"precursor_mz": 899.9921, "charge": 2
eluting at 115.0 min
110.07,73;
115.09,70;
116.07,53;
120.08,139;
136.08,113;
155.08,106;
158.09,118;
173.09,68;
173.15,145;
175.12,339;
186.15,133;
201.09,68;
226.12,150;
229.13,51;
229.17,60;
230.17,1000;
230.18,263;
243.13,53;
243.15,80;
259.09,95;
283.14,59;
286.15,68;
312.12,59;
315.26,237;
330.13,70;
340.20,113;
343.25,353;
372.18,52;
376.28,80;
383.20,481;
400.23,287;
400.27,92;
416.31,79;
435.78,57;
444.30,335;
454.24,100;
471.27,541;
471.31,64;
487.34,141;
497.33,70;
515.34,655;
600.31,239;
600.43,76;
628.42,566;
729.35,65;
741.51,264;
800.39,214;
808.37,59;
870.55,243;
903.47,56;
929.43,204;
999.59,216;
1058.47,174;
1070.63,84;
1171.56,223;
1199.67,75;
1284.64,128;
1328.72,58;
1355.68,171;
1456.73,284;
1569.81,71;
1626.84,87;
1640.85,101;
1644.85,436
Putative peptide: [+229.1629]-LTAIIEEAEEAPGAR
How sure: 0.99
Modified residues: a TMT 6/10/11-plex tag on the N-terminus
Molecular formula: C75[13C]4H132N19[15N]O27
Precursor error: +1.2 ppm
Protein: Epiplakin (EPPK1, P58107)
Residues the ladder does not order: P12-A14
Annotation: 155.08 is internal PG, 158.09 is y1-NH3, 173.09 is internal TA, 175.12 is y1, 201.09 is internal EA, 226.12 is internal APG, 229.13 is y2-NH3, 230.17 is cleaved tag, 243.13 is internal IE, 259.09 is internal EE, 286.15 is y3-NH3, 312.12 is internal EEA-H2O, 315.26 is a1, 330.13 is internal EEA, 343.25 is b1, 372.18 is internal IEE, 383.20 is y4-NH3, 400.23 is y4, 416.31 is a2, 444.30 is b2, 454.24 is y5-NH3, 471.27 is y5, 487.34 is a3, 497.33 is b3-H2O, 515.34 is b3, 600.31 is y6, 600.43 is a4, 628.42 is b4, 729.35 is y7, 741.51 is b5, 800.39 is y8, 870.55 is b6, 929.43 is y9, 999.59 is b7, 1058.47 is y10, 1070.63 is b8, 1171.56 is y11, 1199.67 is b9, 1284.64 is y12, 1328.72 is b10, 1355.68 is y13, 1456.73 is y14

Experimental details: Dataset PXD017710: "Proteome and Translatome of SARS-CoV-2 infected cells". Sample origin: Homo sapiens. Sample conditions: run type: fraction series; material: cells; fraction: 2. The protease here was trypsin. Instrument = Q Exactive HF; fragmentation = HCD.